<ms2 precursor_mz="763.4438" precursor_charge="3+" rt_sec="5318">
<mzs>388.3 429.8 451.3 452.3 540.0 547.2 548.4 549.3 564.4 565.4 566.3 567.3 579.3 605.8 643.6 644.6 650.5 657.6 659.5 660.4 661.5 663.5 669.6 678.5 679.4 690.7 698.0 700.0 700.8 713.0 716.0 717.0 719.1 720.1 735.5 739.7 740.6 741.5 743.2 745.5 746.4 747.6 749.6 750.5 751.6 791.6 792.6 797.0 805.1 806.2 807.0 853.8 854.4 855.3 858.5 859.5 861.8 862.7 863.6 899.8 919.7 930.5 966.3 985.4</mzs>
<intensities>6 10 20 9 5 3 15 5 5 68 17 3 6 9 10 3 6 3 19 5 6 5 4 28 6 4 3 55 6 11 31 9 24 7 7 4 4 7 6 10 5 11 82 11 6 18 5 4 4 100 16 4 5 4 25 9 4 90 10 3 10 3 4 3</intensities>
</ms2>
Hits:
#1 [+304.2071]-YC[+57.0215]ILTDSQLVLLNK[+304.2071], probability 99%
Source protein: Isoform 2 of Ras GTPase-activating protein nGAP (RASAL2, Q9UJF2-2); Precursor neutral mass: 2287.310 Da; Order taken from the database: Y1-I3, T5-Q8
Labelled peaks:
806.2	b11++
862.7	b12++
749.6	b10++
565.4	y2+
700.0	b9++
678.5	y3+
451.3	y1+
791.6	y4+
548.4	y2-NH3+
643.6	b8++
919.7	b13++
741.5	b3+
679.4	y3+ 13C
792.6	y4+ 13C
549.3	y2-NH3+ 13C
854.4	b4+

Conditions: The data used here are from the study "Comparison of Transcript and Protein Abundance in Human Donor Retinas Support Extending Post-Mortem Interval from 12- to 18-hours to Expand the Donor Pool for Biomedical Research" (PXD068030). Origin (species): Homo sapiens. Sample conditions: material: retina (macular punch inferior to fovea); mixed in multiplex: post-mortem interval 12 h and 18 h, 7 donors; fraction: high pH fraction 33% acetonitrile. Protein digestion was performed with trypsin. The measurements used Orbitrap Eclipse as the mass spectrometer and CID for fragmentation. Low-resolution MS/MS; allow 0.5 m/z on fragment masses.